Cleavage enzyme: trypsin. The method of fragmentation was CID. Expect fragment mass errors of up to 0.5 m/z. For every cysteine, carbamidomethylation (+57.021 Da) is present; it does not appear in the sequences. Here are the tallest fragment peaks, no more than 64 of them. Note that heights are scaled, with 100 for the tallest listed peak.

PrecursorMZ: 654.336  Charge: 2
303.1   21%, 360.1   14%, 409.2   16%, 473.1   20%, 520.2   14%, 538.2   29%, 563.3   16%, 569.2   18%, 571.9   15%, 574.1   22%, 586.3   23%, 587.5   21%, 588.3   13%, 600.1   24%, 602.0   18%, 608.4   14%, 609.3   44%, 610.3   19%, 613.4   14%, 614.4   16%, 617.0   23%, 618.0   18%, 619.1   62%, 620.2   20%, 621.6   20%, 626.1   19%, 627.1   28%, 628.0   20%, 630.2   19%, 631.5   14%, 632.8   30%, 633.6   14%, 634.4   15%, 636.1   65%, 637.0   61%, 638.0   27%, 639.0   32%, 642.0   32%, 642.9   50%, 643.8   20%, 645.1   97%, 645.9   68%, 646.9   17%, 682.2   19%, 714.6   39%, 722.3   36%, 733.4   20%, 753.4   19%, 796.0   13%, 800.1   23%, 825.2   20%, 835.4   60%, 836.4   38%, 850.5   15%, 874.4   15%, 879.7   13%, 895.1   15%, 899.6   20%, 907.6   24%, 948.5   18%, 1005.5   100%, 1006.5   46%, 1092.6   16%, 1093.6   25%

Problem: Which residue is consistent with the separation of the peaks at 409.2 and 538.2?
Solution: The difference is 129.0, which corresponds to glutamate (E), residue mass 129.0.

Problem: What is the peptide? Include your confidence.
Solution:
1) NMNLLLAEFDK - 0.99

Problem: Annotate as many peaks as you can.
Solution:
b3 360.1
y3 409.2
b4 473.1
y4-H2O 520.2
y4 538.2
b5-NH3 569.2
b5 586.3
y5 609.3
y5 M+1 610.3
precursor-H2O++ 645.1
y6 722.3
b7-NH3 753.4
y7 835.4
y7 M+1 836.4
y8 948.5

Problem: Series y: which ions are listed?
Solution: y3, y4, y5, y6, y7 and y8.

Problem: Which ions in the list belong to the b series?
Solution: b3, b4 and b5.